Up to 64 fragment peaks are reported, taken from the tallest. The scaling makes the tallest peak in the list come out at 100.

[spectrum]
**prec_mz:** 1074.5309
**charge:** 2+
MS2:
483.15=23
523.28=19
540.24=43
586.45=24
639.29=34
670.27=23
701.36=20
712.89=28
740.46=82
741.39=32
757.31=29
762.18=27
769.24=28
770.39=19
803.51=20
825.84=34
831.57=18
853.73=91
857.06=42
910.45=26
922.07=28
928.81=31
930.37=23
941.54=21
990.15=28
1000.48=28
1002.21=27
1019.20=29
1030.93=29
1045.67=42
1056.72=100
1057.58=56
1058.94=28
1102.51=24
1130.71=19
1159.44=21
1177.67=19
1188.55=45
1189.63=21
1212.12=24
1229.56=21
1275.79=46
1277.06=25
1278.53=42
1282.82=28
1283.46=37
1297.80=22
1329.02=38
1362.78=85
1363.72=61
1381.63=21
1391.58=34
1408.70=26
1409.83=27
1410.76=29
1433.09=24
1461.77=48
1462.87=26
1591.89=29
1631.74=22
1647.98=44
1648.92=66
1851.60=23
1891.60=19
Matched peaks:
ion	m/z
y4	540.24
y5	639.29
y6	740.46
y7	853.73
y8	1000.48
y10	1188.55
y11	1275.79
y12	1362.78
y13	1461.77
y15	1647.98
b14	1408.70
y4-NH3	523.28
b5-H2O	483.15
b7-NH3	670.27
b8-NH3	769.24
b16-NH3	1591.89
y6 13C	741.39
y10 13C	1189.63
y12 13C	1363.72
b14 13C	1409.83
y13 13C	1462.87
Proposed sequence: AENSVGEVSSSTFLTVQEQK[Label:13C(6)15N(2)]
Est. probability: 99%
PTMs: a heavy SILAC label on K20
Matched intensity: 40%
Source protein: Titin (Ttn, A2ASS6)
Residues: 8923-8942
Neutral mass: 2147.047 Da

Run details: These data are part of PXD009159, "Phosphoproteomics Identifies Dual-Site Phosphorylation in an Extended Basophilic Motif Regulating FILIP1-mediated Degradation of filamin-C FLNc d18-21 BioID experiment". Source organism: Mus musculus. Triple SILAC C2 myotubes with electrical pulse stimulation for 4 h, 50 µM biotin for 24 h, lysates mixed 1:1:1, streptavidin bead capture, on-bead trypsin digestion, nano-RPLC C18 on LTQ Orbitrap Elite with CID. Digest: trypsin. What were the spectra measured on? LTQ Orbitrap Elite. MS2 resolution: low (0.5 m/z tolerance).